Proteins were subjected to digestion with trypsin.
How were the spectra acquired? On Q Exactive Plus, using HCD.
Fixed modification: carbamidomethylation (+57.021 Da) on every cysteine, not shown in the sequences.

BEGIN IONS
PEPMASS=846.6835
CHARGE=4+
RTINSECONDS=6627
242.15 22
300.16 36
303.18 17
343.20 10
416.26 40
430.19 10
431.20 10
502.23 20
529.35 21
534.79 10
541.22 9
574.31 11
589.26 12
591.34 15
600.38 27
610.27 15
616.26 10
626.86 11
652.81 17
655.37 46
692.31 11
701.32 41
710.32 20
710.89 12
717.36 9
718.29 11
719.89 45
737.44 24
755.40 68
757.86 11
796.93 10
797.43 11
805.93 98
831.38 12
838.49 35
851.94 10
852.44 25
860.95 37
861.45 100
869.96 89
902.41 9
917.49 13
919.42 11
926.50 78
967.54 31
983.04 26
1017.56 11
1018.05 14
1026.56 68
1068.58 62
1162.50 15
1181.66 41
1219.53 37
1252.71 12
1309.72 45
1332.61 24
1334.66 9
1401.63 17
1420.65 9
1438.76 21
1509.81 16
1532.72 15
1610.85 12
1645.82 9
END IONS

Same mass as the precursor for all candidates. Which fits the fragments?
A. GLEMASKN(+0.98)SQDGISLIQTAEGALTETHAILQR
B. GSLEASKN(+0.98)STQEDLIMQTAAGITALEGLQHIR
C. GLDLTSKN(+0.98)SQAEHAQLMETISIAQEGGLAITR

Answer: A (GLEMASKN(+0.98)SQDGISLIQTAEGALTETHAILQR).

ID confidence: very likely
Assignments: 242.15 is internal-IQ, 300.16 is b3, 303.18 is y2, 343.20 is internal-IQT, 416.26 is y3, 430.19 is internal-QTAE, 431.20 is b4, 502.23 is b5, 529.35 is y4, 534.79 is y9^2, 589.26 is b6, 591.34 is y10^2, 600.38 is y5, 610.27 is b12^2, 626.86 is y11^2, 655.37 is y12^2, 701.32 is b14-18^2, 710.32 is b14^2, 717.36 is b7, 719.89 is y13^2, 737.44 is y6, 755.40 is y14^2, 757.86 is b15-18^2, 796.93 is y15-18^2, 797.43 is y15-18^2 M+1, 805.93 is y15^2, 838.49 is y7, 860.95 is y16-18^2, 861.45 is y16-17^2, 869.96 is y16^2, 917.49 is y17-18^2, 919.42 is b9, 926.50 is y17^2, 967.54 is y8, 983.04 is y18^2, 1017.56 is y19-18^2, 1018.05 is y19-17^2, 1026.56 is y19^2, 1068.58 is y9, 1162.50 is b11, 1181.66 is y10, 1219.53 is b12, 1252.71 is y11, 1309.72 is y12, 1332.61 is b13, 1401.63 is b14-18, 1438.76 is y13, 1509.81 is y14, 1532.72 is b15, 1610.85 is y15, 1645.82 is b16